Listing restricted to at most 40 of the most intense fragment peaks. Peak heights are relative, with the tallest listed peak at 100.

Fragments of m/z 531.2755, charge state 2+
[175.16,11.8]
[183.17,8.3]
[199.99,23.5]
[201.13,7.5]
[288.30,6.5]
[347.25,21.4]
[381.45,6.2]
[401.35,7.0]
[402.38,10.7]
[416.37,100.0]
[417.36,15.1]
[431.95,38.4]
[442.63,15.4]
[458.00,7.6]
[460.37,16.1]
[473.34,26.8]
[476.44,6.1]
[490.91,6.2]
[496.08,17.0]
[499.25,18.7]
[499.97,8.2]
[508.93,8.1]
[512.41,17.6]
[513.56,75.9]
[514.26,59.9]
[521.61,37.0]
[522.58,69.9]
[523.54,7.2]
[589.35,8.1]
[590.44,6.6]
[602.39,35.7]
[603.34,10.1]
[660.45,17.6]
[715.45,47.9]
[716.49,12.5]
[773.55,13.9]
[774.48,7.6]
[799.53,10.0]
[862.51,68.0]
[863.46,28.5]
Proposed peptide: AQM(ox)IEANLR
Chance of being right: 99%
Mods: oxidation on M3 | Elemental formula: C43H76N14O15S | Mass error: +2.7 ppm | Matched intensity: 49% | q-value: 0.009 | Observed mass: 1060.536 Da
Fragment matches:
[175.16,11.8] (y1+)
[183.17,8.3] (b2-NH3+)
[199.99,23.5] (unknown)
[201.13,7.5] (unknown)
[288.30,6.5] (y2+)
[347.25,21.4] (b3+)
[381.45,6.2] (unknown)
[401.35,7.0] (unknown)
[402.38,10.7] (y3+)
[416.37,100.0] (unknown)
[417.36,15.1] (unknown)
[431.95,38.4] (y7++)
[442.63,15.4] (unknown)
[458.00,7.6] (unknown)
[460.37,16.1] (b4+)
[473.34,26.8] (y4+)
[476.44,6.1] (unknown)
[490.91,6.2] (unknown)
[496.08,17.0] (y8++)
[499.25,18.7] (unknown)
[499.97,8.2] (unknown)
[508.93,8.1] (unknown)
[512.41,17.6] (unknown)
[513.56,75.9] (unknown)
[514.26,59.9] (unknown)
[521.61,37.0] (unknown)
[522.58,69.9] (prec-H2O++)
[523.54,7.2] (unknown)
[589.35,8.1] (b5+)
[590.44,6.6] (unknown)
[602.39,35.7] (y5+)
[603.34,10.1] (y5+ isotope)
[660.45,17.6] (b6+)
[715.45,47.9] (y6+)
[716.49,12.5] (y6+ isotope)
[773.55,13.9] (unknown)
[774.48,7.6] (unknown)
[799.53,10.0] (unknown)
[862.51,68.0] (y7+)
[863.46,28.5] (y7+ isotope)

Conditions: The study's record names Bathymodiolus thermophilus and Bathymodiolus azoricus. The sample: material: gill tissue. The protease used was trypsin. Fragment tolerance: 0.5 m/z.